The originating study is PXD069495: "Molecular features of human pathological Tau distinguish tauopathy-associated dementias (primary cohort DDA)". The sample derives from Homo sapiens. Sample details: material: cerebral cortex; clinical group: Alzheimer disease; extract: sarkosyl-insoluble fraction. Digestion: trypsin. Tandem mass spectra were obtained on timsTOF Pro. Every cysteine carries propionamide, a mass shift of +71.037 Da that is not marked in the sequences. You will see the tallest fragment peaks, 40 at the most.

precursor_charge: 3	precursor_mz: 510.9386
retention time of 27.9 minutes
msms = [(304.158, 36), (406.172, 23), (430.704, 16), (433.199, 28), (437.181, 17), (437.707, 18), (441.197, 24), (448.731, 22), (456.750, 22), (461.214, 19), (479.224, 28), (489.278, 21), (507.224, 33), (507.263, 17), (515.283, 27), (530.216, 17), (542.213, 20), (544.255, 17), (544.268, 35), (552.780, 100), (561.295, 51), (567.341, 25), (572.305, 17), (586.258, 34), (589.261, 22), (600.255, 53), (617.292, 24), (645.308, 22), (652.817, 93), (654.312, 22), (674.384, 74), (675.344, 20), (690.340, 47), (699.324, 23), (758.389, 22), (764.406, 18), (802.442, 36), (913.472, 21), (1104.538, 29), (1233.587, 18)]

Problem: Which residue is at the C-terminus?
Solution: Arginine, written R.

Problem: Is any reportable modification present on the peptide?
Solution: The answer is no.

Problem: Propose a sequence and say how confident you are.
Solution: LIAECQQLKEER (prob. 99%)

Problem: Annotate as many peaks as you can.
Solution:
304.158 → y2 +ER
433.199 → y3 +E
561.295 → y4 +K
674.384 → y5 +L
802.442 → y6 +Q
1104.538 → y8 +CQ
552.780 → y8++
1233.587 → y9 +E
617.292 → y9++
652.817 → y10++ +A
544.268 → y4-NH3
913.472 → y7-NH3
456.750 → y7-H2O++
544.255 → CQQL internal

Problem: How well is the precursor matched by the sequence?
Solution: Referenced to the computed m/z of 510.9363, the error is +4.4 ppm.

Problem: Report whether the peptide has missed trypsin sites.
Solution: Missed cleavages: 1; C-terminal to K9.

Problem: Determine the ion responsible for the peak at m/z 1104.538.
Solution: The peak at m/z 1104.538 is assigned to y8, which represents the last 8 residues (CQQLKEER), charge 1+.